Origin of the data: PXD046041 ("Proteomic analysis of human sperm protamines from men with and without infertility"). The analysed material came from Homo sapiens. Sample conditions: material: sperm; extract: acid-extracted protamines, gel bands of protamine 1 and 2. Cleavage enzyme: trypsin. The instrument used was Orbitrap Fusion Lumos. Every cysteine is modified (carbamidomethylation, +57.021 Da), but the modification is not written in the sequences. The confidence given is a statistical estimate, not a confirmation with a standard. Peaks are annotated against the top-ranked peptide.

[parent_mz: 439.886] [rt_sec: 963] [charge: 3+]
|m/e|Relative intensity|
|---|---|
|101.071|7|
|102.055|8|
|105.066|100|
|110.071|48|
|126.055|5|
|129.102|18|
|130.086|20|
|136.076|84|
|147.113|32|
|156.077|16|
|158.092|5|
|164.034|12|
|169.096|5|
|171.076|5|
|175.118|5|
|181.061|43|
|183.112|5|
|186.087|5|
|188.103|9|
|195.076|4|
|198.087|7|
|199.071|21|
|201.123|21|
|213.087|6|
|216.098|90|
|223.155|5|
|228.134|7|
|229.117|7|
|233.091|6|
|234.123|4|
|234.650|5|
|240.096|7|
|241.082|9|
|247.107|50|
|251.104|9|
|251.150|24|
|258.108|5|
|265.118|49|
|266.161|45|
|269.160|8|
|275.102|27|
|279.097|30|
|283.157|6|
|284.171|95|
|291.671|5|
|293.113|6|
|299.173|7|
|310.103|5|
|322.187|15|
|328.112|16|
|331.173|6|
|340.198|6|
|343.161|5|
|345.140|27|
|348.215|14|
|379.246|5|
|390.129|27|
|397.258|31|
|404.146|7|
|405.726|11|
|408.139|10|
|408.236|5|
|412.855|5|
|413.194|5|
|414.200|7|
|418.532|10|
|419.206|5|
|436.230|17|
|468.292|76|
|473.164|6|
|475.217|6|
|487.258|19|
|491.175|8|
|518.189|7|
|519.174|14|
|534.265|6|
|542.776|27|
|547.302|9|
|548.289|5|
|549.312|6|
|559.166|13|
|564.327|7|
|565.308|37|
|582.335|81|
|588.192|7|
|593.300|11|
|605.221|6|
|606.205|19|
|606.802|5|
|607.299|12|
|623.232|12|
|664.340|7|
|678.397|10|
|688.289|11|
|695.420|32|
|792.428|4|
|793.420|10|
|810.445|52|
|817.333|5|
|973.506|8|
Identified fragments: 147.113 y1+, 284.171 y2+, 397.258 y3+, 468.292 y4+, 234.650 y4++, 582.335 y5+, 291.671 y5++, 695.420 y6+, 348.215 y6++, 810.445 y7+, 405.726 y7++, 973.506 y8+, 487.258 y8++, 216.098 b2+, 345.140 b3+, 623.232 b5+, 129.102 y1-H2O+, 130.086 y1-NH3+, 266.161 y2-H2O+, 379.246 y3-H2O+, 565.308 y5-NH3+, 283.157 y5-NH3++, 678.397 y6-NH3+, 792.428 y7-H2O+, 793.420 y7-NH3+, 542.776 y9-H2O++, 606.802 y10-H2O++, 607.299 y10-NH3++, 198.087 b2-H2O+, 199.071 b2-NH3+, 328.112 b3-NH3+, 491.175 b4-NH3+, 605.221 b5-H2O+, 606.205 b5-NH3+, 188.103 a2+, 158.092 internal NA-CO, 186.087 internal NA, 201.123 internal DL-CO, 223.155 internal LH-CO, 228.134 internal LN, 229.117 internal DL, 251.104 internal YD-CO, 251.150 internal LH, 258.108 internal QQ[Deamidated], 265.118 internal Q[Deamidated]Y-CO, 279.097 internal YD, 293.113 internal Q[Deamidated]Y, 299.173 internal LNA, 322.187 internal ALH, 343.161 internal DLN, 408.139 internal Q[Deamidated]YD, 414.200 internal DLNA, 436.230 internal NALH, 101.071 Imm-Q, 110.071 Imm-H, 136.076 Imm-Y
Proposed peptides:
#1 SQQ[Deamidated]YDLNALHK [secure]
Modifications: deamidation on Q3
Molecular formula: C57H88N16O20
Monoisotopic mass: 1316.6361 Da
Matched intensity: 70%
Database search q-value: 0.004
Measured neutral mass: 1316.636 Da
Stretches of unproven order: S1-Q2